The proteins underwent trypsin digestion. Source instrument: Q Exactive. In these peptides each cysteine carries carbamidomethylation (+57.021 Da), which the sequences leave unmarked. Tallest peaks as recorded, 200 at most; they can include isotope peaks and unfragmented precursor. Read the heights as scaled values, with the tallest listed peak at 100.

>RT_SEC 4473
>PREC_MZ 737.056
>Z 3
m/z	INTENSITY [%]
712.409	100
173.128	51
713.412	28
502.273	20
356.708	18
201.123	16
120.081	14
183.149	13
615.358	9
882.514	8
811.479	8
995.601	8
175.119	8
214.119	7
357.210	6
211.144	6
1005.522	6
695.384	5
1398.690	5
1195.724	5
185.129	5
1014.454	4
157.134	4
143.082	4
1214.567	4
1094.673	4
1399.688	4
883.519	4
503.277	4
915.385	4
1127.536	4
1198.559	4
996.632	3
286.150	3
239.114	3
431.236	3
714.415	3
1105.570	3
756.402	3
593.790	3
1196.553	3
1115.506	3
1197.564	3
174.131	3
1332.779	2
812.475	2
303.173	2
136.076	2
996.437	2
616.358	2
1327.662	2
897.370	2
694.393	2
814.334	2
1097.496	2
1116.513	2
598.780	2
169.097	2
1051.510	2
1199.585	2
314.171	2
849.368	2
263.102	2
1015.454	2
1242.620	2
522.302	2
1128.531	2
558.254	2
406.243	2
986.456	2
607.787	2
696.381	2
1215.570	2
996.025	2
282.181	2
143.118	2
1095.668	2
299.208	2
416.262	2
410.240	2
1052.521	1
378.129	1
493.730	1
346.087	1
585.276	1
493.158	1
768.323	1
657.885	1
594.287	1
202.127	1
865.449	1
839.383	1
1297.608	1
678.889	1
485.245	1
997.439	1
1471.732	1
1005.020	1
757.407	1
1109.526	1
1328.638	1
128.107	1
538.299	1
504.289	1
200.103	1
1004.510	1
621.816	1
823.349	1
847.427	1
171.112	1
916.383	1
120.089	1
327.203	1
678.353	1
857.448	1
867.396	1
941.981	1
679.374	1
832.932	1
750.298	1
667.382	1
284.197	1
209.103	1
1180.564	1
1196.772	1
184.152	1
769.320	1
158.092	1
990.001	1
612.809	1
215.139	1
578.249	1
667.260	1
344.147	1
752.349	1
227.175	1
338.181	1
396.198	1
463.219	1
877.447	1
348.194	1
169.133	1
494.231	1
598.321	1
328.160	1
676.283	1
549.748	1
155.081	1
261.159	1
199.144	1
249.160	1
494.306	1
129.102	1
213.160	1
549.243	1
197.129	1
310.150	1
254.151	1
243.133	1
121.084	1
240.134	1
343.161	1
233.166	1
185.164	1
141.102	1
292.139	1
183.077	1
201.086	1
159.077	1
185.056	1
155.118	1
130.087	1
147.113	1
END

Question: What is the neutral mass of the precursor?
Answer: 2208.146 Da, found by subtracting 1.00728 from the m/z and multiplying the difference by 3.

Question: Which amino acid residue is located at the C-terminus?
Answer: That is arginine (R).

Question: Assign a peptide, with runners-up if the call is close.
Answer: SLFDDDLAHTVLAVPIAQQR
Certainty: 99%
Runners-up: none

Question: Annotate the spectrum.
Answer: 120.081 [immonium F] | 121.084 [immonium F isotope] | 143.118 [int(AV-CO)] | 157.134 [int(LA-CO)] | 158.092 [y1-NH3] | 169.133 [int(VP-CO)] | 171.112 [int(AV)] | 173.128 [a2] | 174.131 [a2 isotope] | 175.119 [y1] | 183.149 [int(PI-CO)] | 184.152 [int(PI-CO) isotope] | 185.129 [int(LA)] | 185.164 [int(VL-CO)] | 197.129 [int(VP)] | 200.103 [int(AQ)] | 201.123 [b2] | 202.127 [b2 isotope] | 209.103 [int(AH)] | 211.144 [int(PI)] | 213.160 [int(VL)] | 233.166 [int(LF-CO)] | 239.114 [int(HT)] | 261.159 [int(LF)] | 263.102 [int(FD)] | 282.181 [int(PIA)] | 284.197 [int(VLA)] | 286.150 [y2-NH3] | 292.139 [int(AHT-H2O)] | 310.150 [int(AHT)] | 328.160 [int(AQQ)] | 338.181 [int(HTV)] | 344.147 [int(DDL)] | 346.087 [int(DDD)] | 348.194 [b3] | 356.708 [y6++] | 357.210 [y6++ isotope] | 378.129 [int(FDD)] | 406.243 [y7++] | 410.240 [int(PIAQ)] | 431.236 [y3] | 463.219 [b4] | 485.245 [y4-NH3] | 493.158 [int(FDDD)] | 502.273 [y4] | 503.277 [y4 isotope] | 504.289 [y4 2nd isotope] | 538.299 [int(PIAQQ)] | 549.243 [b10-H2O++] | 549.748 [b10-H2O++ isotope] | 558.254 [b10++] | 578.249 [b5] | 598.780 [b11-H2O++] | 607.787 [b11++] | 615.358 [y5] | 616.358 [y5 isotope] | 657.885 [y12-H2O++] | 695.384 [y6-NH3] | 696.381 [y6-NH3 isotope] | 712.409 [y6] | 713.412 [y6 isotope] | 714.415 [y6 2nd isotope] | 811.479 [y7] | 812.475 [y7 isotope] | 882.514 [y8] | 883.519 [y8 isotope] | 986.456 [a9] | 995.601 [y9] | 996.025 [y18-H2O++] | 996.437 [b9-H2O] | 997.439 [b9-H2O isotope] | 1014.454 [b9] | 1015.454 [b9 isotope] | 1094.673 [y10] | 1095.668 [y10 isotope] | 1097.496 [b10-H2O] | 1115.506 [b10] | 1116.513 [b10 isotope] | 1195.724 [y11] | 1196.553 [b11-H2O] | 1197.564 [b11-H2O isotope] | 1198.559 [b11-H2O 2nd isotope] | 1214.567 [b11] | 1215.570 [b11 isotope] | 1327.662 [b12] | 1332.779 [y12] | 1398.690 [b13] | 1399.688 [b13 isotope]
Likely co-fragmented peptide: AAALEALVDLHTFTPQDLQR, charge 3, m/z 737.06; its peaks: 143.082 [b2] | 214.119 [b3] | 303.173 [y2] | 327.203 [b4] | 416.262 [y3] | 756.402 [y6] | 857.448 [y7] | 1004.510 [y8] | 1105.570 [y9] | 1242.620 [y10]